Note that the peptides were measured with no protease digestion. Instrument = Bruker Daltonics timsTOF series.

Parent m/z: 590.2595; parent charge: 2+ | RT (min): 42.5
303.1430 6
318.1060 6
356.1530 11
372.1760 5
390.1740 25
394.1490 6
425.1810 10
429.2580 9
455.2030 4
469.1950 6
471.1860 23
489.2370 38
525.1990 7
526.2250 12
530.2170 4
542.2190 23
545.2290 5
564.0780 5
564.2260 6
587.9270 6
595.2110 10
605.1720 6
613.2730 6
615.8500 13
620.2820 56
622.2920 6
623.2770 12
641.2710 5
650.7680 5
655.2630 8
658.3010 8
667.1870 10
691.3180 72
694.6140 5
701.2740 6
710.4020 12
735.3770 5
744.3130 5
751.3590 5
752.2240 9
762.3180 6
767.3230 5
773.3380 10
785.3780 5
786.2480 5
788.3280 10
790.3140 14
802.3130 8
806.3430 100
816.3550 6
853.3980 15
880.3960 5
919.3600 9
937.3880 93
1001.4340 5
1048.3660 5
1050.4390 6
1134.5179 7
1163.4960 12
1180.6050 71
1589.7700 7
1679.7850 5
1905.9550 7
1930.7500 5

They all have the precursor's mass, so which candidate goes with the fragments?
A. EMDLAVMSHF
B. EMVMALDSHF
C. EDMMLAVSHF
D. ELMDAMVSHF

Option D, ELMDAMVSHF.

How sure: confident
Matched peaks:
| m/z | ion |
|---|---|
| 303.1430 | y2 |
| 390.1740 | y3 |
| 489.2370 | y4 |
| 620.2820 | y5 |
| 691.3180 | y6 |
| 806.3430 | y7 |
| 937.3880 | y8 |
| 469.1950 | y8^2 |
| 788.3280 | y7-H2O |
| 471.1860 | b4-H2O |
| 542.2190 | b5-H2O |
| 318.1060 | MDA internal |
| 455.2030 | MVSH internal |